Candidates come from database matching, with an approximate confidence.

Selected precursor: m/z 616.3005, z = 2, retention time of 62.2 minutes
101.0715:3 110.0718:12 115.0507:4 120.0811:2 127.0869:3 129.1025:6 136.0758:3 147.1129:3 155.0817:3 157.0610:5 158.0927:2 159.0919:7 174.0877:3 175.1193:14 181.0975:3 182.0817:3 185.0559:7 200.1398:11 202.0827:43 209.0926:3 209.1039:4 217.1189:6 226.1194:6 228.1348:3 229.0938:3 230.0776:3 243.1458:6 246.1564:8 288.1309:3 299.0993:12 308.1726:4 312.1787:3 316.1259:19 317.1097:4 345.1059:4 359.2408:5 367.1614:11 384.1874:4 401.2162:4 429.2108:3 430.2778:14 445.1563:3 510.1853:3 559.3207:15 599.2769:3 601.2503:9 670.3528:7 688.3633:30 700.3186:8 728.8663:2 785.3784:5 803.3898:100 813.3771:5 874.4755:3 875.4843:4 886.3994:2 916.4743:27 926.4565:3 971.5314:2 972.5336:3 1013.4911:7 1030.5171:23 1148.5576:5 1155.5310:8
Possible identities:
- SNNIDEEALAR [99%]
Formula: C49H82N16O21 | Precursor error: +1.9 ppm | Cleavages seen: 9 of 10 | From protein: Nicotinate phosphoribosyltransferase (NAPRT, Q6XQN6) | Protein's organism: Homo sapiens
Annotated peaks:
101.0715 3 ?
110.0718 12 ?
115.0507 4 ?
120.0811 2 ?
127.0869 3 ?
129.1025 6 ?
136.0758 3 ?
147.1129 3 ?
155.0817 3 ?
157.0610 5 ?
158.0927 2 y1-NH3
159.0919 7 ?
174.0877 3 a2
175.1193 14 y1
181.0975 3 ?
182.0817 3 ?
185.0559 7 b2-NH3
200.1398 11 int. NI-CO
202.0827 43 b2
209.0926 3 ?
209.1039 4 ?
217.1189 6 ?
226.1194 6 ?
228.1348 3 int. NI
229.0938 3 int. NN
230.0776 3 ?
243.1458 6 ?
246.1564 8 y2
288.1309 3 a3
299.0993 12 b3-NH3
308.1726 4 ?
312.1787 3 ?
316.1259 19 b3
317.1097 4 ?
345.1059 4 ?
359.2408 5 y3
367.1614 11 ?
384.1874 4 ?
401.2162 4 a4
429.2108 3 b4
430.2778 14 y4
445.1563 3 int. DEEA
510.1853 3 ?
559.3207 15 y5
599.2769 3 ?
601.2503 9 ?
670.3528 7 y6-H2O
688.3633 30 y6
700.3186 8 ?
728.8663 2 ?
785.3784 5 y7-H2O
803.3898 100 y7
813.3771 5 ?
874.4755 3 ?
875.4843 4 ?
886.3994 2 ?
916.4743 27 y8
926.4565 3 ?
971.5314 2 ?
972.5336 3 ?
1013.4911 7 y9-NH3
1030.5171 23 y9
1148.5576 5 ?
1155.5310 8 ?

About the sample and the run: Organism of origin: Homo sapiens. Sample details: material: stimulated saliva; extract: LysC and trypsin digest; method: nano-LC C18 reversed phase, Q Exactive HF, top12 DDA HCD. Spectra were acquired by HCD fragmentation.